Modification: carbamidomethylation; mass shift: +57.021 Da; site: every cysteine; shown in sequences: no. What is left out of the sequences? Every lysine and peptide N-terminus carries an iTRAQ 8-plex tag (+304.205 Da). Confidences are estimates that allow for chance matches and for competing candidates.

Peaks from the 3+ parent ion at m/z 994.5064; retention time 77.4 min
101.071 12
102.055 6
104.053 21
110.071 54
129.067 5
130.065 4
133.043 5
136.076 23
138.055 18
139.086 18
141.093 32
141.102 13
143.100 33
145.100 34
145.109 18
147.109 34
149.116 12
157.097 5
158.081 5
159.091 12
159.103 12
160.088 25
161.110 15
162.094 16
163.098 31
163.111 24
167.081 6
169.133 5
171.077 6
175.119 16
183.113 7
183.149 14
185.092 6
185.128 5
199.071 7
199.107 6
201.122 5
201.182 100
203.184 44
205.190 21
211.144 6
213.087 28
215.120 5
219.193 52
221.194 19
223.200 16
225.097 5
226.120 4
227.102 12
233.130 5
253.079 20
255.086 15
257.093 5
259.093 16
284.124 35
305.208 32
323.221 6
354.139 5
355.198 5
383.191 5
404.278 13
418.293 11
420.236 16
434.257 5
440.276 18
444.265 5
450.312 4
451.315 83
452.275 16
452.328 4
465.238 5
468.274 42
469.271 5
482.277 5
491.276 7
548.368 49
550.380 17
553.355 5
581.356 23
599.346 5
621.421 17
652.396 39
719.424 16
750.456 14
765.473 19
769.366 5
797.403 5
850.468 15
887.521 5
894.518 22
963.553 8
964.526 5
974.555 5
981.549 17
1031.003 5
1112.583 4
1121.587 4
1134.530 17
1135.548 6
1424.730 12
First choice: YLALESMCTLASSEFSHEAVK
Certainty: 0.99
Mass error: -5.4 ppm
Backbone bonds with an ion: 14 of 20
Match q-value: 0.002
Annotation:
451.315 y1
110.071 immonium H
468.274 b1
652.396 b3
305.208 whole tag
136.076 immonium Y
581.356 b2
894.518 b5
104.053 immonium M
765.473 b4
440.276 a1
621.421 y3
981.549 b6
550.380 y2
750.456 y4
1424.730 y10
963.553 b6-H2O
102.055 immonium E
444.265 y5++
133.043 immonium C(cam)
974.555 y6
354.139 internal SHE
553.355 a2
887.521 y5
1112.583 b7

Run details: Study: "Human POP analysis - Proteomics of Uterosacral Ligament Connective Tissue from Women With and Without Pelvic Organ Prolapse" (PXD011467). The sample was sourced from Homo sapiens. Recorded for this sample: material: uterosacral ligament connective tissue. For digestion, trypsin was used. The spectra were recorded on Q Exactive.